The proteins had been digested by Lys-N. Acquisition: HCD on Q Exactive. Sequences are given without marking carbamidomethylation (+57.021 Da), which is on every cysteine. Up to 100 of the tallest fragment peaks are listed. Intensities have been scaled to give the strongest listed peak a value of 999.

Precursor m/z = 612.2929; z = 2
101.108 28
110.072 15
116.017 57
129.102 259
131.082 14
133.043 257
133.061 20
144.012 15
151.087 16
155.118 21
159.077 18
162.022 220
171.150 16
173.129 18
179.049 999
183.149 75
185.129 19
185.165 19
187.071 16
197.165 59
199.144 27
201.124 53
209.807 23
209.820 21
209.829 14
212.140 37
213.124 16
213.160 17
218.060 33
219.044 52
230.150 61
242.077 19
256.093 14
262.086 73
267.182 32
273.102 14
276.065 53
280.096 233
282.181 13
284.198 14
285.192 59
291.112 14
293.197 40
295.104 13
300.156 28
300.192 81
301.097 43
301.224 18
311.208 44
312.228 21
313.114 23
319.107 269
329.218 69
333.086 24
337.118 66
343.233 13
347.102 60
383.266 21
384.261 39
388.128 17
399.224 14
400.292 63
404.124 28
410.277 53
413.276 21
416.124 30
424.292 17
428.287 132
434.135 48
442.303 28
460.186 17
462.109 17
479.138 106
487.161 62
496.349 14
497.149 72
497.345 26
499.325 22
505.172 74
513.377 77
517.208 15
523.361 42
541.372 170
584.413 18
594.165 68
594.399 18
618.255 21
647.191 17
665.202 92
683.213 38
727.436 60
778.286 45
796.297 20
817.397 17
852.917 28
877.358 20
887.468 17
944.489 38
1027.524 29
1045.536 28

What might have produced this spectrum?
#1 KTVVIADCGTC 0.99

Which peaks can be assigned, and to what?
101.108 a1, 131.082 int(GT-CO), 133.043 imm(C(cam)), 159.077 int(GT), 171.150 int(VV-CO), 173.129 int(TV-CO), 179.049 y1, 185.129 int(IA), 185.165 int(VI-CO), 187.071 int(AD), 199.144 int(VV), 201.124 int(TV), 212.140 b2-H2O, 213.124 b2-NH3, 213.160 int(VI), 218.060 int(CG), 230.150 b2, 262.086 y2-H2O, 276.065 int(DC), 280.096 y2, 282.181 int(TVV-H2O), 284.198 int(VIA), 300.156 int(IAD), 300.192 int(TVV), 301.224 a3, 311.208 b3-H2O, 312.228 int(VVI), 319.107 y3-H2O, 329.218 b3, 333.086 int(DCG), 337.118 y3, 347.102 int(ADC), 383.266 int(VVIA), 399.224 int(VIAD), 400.292 a4, 404.124 int(ADCG), 410.277 b4-H2O, 413.276 int(TVVI), 428.287 b4, 434.135 int(DCGT), 460.186 int(IADC), 479.138 y4-H2O, 497.149 y4, 513.377 a5, 523.361 b5-H2O, 541.372 b5, 594.165 y5-H2O, 594.399 b6-H2O, 665.202 y6-H2O, 683.213 y6, 727.436 b7, 778.286 y7-H2O, 796.297 y7, 877.358 y8-H2O, 887.468 b8, 944.489 b9, 1027.524 b10-H2O, 1045.536 b10